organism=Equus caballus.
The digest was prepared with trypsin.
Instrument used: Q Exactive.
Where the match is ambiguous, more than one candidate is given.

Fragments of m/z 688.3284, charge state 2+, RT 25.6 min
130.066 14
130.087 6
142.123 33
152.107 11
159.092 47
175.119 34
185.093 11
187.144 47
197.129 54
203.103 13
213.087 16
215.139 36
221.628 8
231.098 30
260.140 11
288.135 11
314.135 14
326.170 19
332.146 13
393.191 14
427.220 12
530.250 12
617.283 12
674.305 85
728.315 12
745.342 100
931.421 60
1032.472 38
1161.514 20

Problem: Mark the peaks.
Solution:
- imm. W, 159.092
- y1, 175.119
- a2, 187.144
- b2-H2O, 197.129
- int TE-CO, 203.103
- int TE-H2O, 213.087
- b2, 215.139
- int TE, 231.098
- int TW-CO, 260.140
- int TW, 288.135
- int TET-H2O, 314.135
- b3-H2O, 326.170
- int TET, 332.146
- y3, 393.191
- b4-H2O, 427.220
- y4, 530.250
- y5, 617.283
- y6, 674.305
- y7-NH3, 728.315
- y7, 745.342
- y8, 931.421
- y9, 1032.472
- y10, 1161.514

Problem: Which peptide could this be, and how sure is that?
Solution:
* LTETWAGSHSMR (99%)

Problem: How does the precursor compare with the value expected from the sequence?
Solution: m/z (calc) = 688.3248; error = +5.2 ppm.